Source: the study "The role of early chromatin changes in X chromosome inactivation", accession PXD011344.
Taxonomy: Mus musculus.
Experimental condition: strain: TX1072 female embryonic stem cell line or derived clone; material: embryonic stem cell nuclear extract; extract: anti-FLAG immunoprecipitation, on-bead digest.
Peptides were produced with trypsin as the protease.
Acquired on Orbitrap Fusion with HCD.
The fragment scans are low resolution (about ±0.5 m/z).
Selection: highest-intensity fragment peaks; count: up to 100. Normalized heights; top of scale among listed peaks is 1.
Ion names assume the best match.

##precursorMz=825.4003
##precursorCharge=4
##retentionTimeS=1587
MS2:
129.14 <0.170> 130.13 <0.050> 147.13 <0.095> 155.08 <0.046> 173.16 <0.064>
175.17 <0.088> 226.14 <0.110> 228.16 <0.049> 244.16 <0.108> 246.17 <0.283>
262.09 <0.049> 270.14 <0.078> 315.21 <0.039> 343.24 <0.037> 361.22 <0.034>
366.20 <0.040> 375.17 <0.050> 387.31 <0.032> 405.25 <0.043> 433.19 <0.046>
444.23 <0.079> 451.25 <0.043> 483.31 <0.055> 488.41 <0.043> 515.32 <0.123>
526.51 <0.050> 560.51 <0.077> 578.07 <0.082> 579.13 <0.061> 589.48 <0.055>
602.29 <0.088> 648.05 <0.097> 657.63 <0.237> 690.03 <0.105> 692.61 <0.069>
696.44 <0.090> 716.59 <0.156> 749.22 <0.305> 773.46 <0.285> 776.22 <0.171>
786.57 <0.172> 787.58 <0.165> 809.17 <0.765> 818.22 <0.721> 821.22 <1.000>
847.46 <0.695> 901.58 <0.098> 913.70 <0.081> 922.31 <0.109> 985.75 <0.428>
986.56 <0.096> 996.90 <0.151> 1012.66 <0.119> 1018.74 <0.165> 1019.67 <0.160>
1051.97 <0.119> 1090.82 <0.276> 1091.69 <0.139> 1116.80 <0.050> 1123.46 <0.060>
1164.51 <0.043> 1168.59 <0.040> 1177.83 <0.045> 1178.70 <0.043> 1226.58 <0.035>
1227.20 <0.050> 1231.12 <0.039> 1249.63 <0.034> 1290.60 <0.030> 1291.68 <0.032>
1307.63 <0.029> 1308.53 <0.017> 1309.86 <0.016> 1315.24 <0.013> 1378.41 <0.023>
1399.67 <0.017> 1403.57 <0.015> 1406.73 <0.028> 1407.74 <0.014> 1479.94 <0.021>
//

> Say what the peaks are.
y1	147.13
y2	246.17
y3	361.22
y5	515.32
y6	602.29
y9	847.46
y11^2+	560.51
y20^2+	996.90
b2	173.16
b3	244.16
b4	315.21
b5	444.23
b12	1307.63
b14	1479.94
b15^2+	809.17
b19^2+	985.75
b19^3+	657.63
b20^3+	690.03
b21^2+	1090.82
b22^3+	773.46
b23^2+	1226.58
b23^3+	818.22
b30^3+	1018.74
y1-H2O	129.14
y2-H2O	228.16
y3-H2O	343.24
y18-H2O^2+	901.58
b2-H2O	155.08
b3-H2O	226.14
b12-NH3	1290.60
y21-H2O^2+ or b31^3+	1051.97
precursor-H2O^4+	821.22
b12 13C	1308.53

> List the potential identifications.
ATAAEVLKHQEETAHAPGQPLHC[Dioxidation]STGSPGDVK
Confidence: 85%

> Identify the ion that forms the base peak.
m/z 821.22 is due to precursor-H2O^4+, that is, the whole peptide after loss of water.

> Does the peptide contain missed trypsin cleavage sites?
The enzyme failed to cut after K8, giving a count of 1.

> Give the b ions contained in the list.
b2, b3, b4, b5, b12, b14, b15, b19, b20, b21, b22, b23 and b30.

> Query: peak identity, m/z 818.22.
For m/z 818.22, the assignment is b23^3+: the first 23 residues (ATAAEVLKHQEETAHAPGQPLHC), charge 3+.